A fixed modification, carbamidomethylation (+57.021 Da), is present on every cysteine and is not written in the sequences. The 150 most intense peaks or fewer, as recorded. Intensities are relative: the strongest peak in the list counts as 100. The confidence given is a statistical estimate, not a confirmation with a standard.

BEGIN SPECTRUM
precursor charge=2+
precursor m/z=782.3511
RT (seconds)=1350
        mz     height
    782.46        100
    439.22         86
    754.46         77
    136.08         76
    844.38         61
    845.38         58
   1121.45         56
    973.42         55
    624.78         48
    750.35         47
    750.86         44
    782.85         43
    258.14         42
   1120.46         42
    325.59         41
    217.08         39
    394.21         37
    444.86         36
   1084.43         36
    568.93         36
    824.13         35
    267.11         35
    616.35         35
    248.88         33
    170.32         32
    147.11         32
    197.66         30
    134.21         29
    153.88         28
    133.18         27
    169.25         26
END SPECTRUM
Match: TDVKM(+15.99)EGNAYYEK (0.99)
Modifications: oxidation on M5; Formula: C67H102N16O25S; Calculated mass: 1562.6923 Da; Precursor error: -3.0 ppm; Matched intensity: 49%; Protein's organism: Flavobacterium johnsoniae; Measured neutral mass: 1562.688 Da
Fragment annotation: 136.08: immonium Y, 147.11: y1+, 217.08: b2+, 258.14: y2-H2O+, 439.22: y3+, 624.78: y10++, 750.35: parent-CH4SO++, 750.86: parent-CH4SO++ isotope, 844.38: y7+, 845.38: y7+ isotope, 973.42: y8+, 1120.46: y9+, 1121.45: y9+ isotope

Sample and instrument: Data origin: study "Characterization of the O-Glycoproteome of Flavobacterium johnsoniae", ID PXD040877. Taxon: Flavobacterium johnsoniae UW101. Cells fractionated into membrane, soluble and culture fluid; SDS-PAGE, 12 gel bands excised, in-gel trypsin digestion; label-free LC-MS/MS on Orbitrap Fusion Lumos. Conditions of this sample: strain: UW101; extract: SDS-PAGE gel bands, trypsin digest. Enzyme: trypsin. Spectra from Orbitrap Fusion Lumos.